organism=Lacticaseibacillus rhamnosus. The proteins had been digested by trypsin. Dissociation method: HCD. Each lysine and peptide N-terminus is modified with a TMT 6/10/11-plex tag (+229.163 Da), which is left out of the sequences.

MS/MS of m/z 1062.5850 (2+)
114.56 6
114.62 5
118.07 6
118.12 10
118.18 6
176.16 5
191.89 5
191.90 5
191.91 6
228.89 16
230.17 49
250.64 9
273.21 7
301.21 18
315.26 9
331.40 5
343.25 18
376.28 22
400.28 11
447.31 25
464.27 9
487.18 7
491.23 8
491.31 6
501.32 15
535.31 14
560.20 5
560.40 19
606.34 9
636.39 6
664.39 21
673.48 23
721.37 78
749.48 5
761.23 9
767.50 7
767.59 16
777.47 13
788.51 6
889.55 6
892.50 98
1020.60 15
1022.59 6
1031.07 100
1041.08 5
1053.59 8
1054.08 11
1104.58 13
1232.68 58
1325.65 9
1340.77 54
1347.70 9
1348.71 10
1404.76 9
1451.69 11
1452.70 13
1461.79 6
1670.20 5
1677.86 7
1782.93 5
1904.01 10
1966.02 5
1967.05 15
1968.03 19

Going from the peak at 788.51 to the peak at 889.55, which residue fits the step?
A residue mass of 101.05, that of threonine (T), matches the observed gap of 101.04.

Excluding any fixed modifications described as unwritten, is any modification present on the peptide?
No, there is none to report.

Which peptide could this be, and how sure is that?
LGTYLDPDMTDILAK
Estimated confidence: 0.99

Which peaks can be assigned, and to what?
whole tag = 230.17; a1 = 315.26; b1 = 343.25; y1 = 376.28; b2 = 400.28; y2 = 447.31; b3 = 501.32; int PDMTD = 560.20; y3 = 560.40; a4 = 636.39; b4 = 664.39; y4 = 673.48; a5 = 749.48; b5 = 777.47; y5 = 788.51; y6 = 889.55; b6 = 892.50; y7 = 1020.60; precursor-H2O 2+ = 1053.59; precursor-NH3 2+ = 1054.08; b8 = 1104.58; y9 = 1232.68; y10 = 1347.70; y10 13C = 1348.71; b11 = 1451.69; b11 13C = 1452.70; b13 = 1677.86

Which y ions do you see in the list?
y1, y2, y3, y4, y5, y6, y7, y9 and y10.

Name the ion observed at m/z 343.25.
The peak at m/z 343.25 is assigned to b1, which represents the first residue (L), charge 1+.

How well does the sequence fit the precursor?
The calculated m/z is 1062.5868, so the error is -1.7 ppm.

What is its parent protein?
FAD-dependent oxidoreductase (HWN39_08870, A0A7Y7UIM5), residues 188 to 202 (not unique: other genes encoding it, 3).